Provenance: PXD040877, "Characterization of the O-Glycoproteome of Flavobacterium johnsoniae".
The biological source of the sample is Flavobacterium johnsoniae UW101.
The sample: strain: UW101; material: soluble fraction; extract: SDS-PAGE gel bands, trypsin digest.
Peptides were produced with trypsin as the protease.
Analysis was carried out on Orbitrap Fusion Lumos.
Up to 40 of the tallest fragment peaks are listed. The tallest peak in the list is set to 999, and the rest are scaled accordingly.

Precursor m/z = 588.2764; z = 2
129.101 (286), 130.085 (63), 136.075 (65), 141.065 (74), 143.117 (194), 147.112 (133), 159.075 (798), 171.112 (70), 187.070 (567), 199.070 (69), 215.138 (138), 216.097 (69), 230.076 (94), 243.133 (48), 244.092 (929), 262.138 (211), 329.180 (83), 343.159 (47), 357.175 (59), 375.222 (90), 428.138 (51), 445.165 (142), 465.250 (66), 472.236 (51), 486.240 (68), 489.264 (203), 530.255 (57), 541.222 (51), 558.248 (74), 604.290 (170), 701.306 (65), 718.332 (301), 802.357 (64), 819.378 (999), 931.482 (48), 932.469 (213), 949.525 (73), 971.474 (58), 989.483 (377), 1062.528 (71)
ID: DAGLTNDNIDK
Reliability: secure, 99%
Modified residues: none; Formula: C47H78N14O21; Mass error: -7.1 ppm; Share of listed intensity explained: 90%; Backbone bonds with an ion: 9 of 10; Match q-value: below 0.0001; Protein: 3-oxoacyl-[acyl-carrier-protein] synthase 2 (Fjoh_1138, A5FKU8); Residues: 101-111; Species: Flavobacterium johnsoniae; Measured neutral mass: 1174.538 Da
Labelled peaks: 147.112 is y1, 262.138 is y2, 375.222 is y3, 489.264 is y4, 604.290 is y5, 718.332 is y6, 819.378 is y7, 932.469 is y8, 989.483 is y9, 187.070 is b2, 244.092 is b3, 357.175 is b4, 129.101 is y1-H2O, 130.085 is y1-NH3, 472.236 is y4-NH3, 701.306 is y6-NH3, 802.357 is y7-NH3, 971.474 is y9-H2O, 486.240 is y9-H2O++, 159.075 is a2, 216.097 is a3, 329.180 is a4, 143.117 is internal GL-CO, 171.112 is internal GL, 215.138 is internal LT, 230.076 is internal ND, 343.159 is internal DNI, 445.165 is internal TNDN